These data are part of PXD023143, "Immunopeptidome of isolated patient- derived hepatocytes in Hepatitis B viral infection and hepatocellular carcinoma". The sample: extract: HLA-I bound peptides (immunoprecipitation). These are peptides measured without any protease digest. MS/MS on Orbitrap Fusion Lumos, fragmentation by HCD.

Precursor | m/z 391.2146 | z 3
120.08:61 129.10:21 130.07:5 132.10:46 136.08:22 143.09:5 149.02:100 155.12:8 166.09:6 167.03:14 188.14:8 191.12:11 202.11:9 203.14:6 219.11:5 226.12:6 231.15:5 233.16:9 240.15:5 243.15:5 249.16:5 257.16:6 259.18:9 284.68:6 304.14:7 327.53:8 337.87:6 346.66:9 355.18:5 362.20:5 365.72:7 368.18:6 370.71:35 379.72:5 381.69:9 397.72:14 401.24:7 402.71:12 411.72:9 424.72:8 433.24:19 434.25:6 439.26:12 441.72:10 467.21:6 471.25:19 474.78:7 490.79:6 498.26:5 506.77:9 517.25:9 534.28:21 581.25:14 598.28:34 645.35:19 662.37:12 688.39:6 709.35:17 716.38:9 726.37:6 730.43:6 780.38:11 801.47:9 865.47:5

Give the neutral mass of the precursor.
The value is 1170.622 Da, the product of (m/z − 1.00728) and 3.

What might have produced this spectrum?
RM[+15.9949]YNKIFAI 99%

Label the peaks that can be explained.
132.10 -> y1 | 203.14 -> y2 | 304.14 -> b2 | 467.21 -> b3 | 581.25 -> b4 | 709.35 -> b5 | 355.18 -> b5^2 | 411.72 -> b6^2 | 240.15 -> b2-64 | 517.25 -> b4-64 | 645.35 -> b5-64 | 346.66 -> b5-17^2 | 402.71 -> b6-18^2 | 120.08 -> Imm-F | 136.08 -> Imm-Y